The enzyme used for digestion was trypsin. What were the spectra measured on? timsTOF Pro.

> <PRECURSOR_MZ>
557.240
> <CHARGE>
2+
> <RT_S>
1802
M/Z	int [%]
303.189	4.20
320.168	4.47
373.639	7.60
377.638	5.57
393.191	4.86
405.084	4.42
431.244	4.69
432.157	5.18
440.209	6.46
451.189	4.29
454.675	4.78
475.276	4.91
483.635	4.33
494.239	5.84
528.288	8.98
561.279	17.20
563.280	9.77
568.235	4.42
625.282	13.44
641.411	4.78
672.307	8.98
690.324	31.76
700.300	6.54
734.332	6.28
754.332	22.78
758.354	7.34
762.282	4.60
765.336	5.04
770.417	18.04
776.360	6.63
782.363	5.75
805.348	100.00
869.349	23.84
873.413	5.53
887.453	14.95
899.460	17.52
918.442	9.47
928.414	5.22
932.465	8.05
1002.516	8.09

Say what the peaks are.
* 805.35 = y(7)-CH4SO
* 690.32 = y(6)-CH4SO
* 869.35 = y(7)
* 561.28 = y(5)-CH4SO
* 625.28 = y(5)
* 494.24 = y(4)
* 393.19 = y(3)

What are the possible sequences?
MLDEMTM(+15.99)AR (confident, 99%)

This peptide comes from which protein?
Keratin, type I cytoskeletal 13 (krt13, Q8JFQ6, Oncorhynchus mykiss), residues 226 to 234; the same sequence is also encoded elsewhere (other genes: 25).

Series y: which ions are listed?
y3, y4, y5 and y7.